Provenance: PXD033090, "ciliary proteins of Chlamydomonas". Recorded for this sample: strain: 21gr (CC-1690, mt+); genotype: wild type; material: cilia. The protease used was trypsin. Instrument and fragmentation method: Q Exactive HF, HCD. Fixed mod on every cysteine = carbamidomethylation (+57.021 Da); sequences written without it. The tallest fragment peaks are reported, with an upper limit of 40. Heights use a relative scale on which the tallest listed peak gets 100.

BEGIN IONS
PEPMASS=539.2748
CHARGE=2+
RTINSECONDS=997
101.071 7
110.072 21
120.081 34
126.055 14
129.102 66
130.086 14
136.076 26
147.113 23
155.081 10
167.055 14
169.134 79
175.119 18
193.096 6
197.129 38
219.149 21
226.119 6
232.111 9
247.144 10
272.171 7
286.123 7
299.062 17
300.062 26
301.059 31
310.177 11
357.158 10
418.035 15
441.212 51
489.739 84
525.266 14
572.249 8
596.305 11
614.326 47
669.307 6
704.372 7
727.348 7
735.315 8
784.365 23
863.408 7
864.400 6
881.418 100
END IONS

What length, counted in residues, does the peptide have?
A total of 10 residues.

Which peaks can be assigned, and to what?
[(147.113, "y1 +K"), (310.177, "y2 +Y"), (525.266, "y4 +SQ"), (596.305, "y5 +A"), (727.348, "y6 +M"), (784.365, "y7 +G"), (881.418, "y8 +P"), (441.212, "y8 2+"), (489.739, "y9 2+ +P"), (197.129, "b2 +VP"), (129.102, "y1-H2O"), (130.086, "y1-NH3"), (863.408, "y8-H2O"), (864.400, "y8-NH3"), (169.134, "a2"), (155.081, "internal PG"), (286.123, "internal PGM"), (357.158, "internal PGMA"), (572.249, "internal PGMASQ"), (101.071, "imm. Q"), (136.076, "imm. Y")]

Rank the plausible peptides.
VPPGMASQYK, 0.99

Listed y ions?
y1, y2, y4, y5, y6, y7, y8 and y9.

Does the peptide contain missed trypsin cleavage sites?
None were missed.